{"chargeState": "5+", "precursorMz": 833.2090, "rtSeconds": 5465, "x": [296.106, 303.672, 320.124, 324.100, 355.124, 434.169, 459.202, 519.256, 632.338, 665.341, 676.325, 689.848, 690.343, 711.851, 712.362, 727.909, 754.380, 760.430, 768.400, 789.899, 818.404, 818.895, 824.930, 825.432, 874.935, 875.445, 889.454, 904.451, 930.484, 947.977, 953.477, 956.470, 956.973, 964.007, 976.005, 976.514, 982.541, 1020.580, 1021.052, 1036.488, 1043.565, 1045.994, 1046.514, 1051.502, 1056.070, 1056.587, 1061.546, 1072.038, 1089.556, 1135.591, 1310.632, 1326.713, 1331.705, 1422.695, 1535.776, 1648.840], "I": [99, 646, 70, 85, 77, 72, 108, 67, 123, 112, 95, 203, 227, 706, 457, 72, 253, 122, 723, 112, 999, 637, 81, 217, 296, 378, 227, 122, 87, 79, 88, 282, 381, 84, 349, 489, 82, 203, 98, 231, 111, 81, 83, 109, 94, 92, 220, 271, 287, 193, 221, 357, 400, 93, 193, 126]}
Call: LETQLHTHLYDALIEQNAC[+57.0215]YLGAEGADDFIKENNKK (high, 90%)
Formula: C182H281N49O61S | Precursor mass error: -0.6 ppm | Matched intensity: 47% | Cleavages seen: 17 of 35 | From protein: Class I SAM-dependent methyltransferase (IGS65_008745, A0AAX1K2T6) | Position in protein: 20-55 | Organism: Streptococcus mutans | Neutral mass: 4161.009 Da | Order taken from the database: L1-D11, N17-A18, G25-D27, F29-I30, E32-K36
Fragment matches: y5 = 632.34; y6 = 760.43; y8 = 1020.58; y9 = 1135.59; y12++ = 689.85; y13++ = 754.38; y14++ = 789.90; y15++ = 818.40; y16++ = 874.94; y17++ = 956.47; y18++ = 1036.49; b11++ = 676.33; b12 = 1422.70; b12++ = 711.85; b13 = 1535.78; b13++ = 768.40; b14 = 1648.84; b14++ = 824.93; b15++ = 889.45; b16++ = 953.48; y17-NH3++ = 947.98; C[+57.0215]Y-CO internal = 296.11; C[+57.0215]Y internal = 324.10; y17++ 13C = 956.97

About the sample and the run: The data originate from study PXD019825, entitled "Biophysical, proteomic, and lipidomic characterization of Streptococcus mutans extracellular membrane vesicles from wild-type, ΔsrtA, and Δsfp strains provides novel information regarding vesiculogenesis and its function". Species of origin: Streptococcus mutans serotype C. Sample details: material: cytoplasmic membrane; medium: Terleckyj defined medium; genotype: wild type. Proteins were subjected to digestion with trypsin. Tandem mass spectra were obtained on Q Exactive HF.